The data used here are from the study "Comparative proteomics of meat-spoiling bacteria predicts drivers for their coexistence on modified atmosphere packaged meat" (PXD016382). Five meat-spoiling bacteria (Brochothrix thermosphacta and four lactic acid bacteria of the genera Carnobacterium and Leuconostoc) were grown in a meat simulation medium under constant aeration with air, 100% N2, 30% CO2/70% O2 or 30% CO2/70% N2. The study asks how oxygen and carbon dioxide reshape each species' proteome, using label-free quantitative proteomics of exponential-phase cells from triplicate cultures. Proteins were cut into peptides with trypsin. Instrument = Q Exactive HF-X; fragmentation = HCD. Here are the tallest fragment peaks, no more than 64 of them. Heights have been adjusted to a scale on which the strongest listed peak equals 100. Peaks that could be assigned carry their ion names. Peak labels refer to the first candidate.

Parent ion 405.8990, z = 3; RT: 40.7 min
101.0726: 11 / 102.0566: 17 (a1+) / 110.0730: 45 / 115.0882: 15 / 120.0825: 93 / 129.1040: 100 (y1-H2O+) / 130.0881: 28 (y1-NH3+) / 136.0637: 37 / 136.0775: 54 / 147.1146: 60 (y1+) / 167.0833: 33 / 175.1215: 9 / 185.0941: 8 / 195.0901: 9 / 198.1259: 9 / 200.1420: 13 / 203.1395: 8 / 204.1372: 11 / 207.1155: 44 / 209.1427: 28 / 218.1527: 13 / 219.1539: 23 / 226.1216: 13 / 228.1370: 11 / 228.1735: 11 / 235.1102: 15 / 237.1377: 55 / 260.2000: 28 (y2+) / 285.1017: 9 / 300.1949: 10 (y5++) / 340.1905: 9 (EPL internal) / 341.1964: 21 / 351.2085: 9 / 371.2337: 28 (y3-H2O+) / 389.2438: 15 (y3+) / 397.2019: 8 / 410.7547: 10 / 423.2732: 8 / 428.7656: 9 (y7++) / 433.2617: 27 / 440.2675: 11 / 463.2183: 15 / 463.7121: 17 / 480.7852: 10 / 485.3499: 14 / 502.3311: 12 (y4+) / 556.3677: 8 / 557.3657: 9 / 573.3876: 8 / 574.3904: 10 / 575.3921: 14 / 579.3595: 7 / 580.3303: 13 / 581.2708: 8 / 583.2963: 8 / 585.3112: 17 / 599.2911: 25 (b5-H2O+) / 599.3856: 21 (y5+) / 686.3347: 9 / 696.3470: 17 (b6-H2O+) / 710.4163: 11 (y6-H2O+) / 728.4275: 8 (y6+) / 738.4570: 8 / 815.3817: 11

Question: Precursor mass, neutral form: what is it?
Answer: First m/z − 1.00728, then × 3: 1214.675 Da.

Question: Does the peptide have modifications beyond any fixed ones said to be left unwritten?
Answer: No modifications to list.

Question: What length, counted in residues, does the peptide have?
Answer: 10 residues long.

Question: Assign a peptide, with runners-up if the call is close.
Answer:
#1 EMVKEPLELK - very strong
Further peaks fit a co-eluting peptide: HVPVFVQEDMVGHK, charge 4, m/z 406.22; its peaks: b2+ 237.1377, y3+ 341.1964, b4+ 433.2617, y4+ 440.2675, b5+ 580.3303, y6+ 686.3347, y7+ 815.3817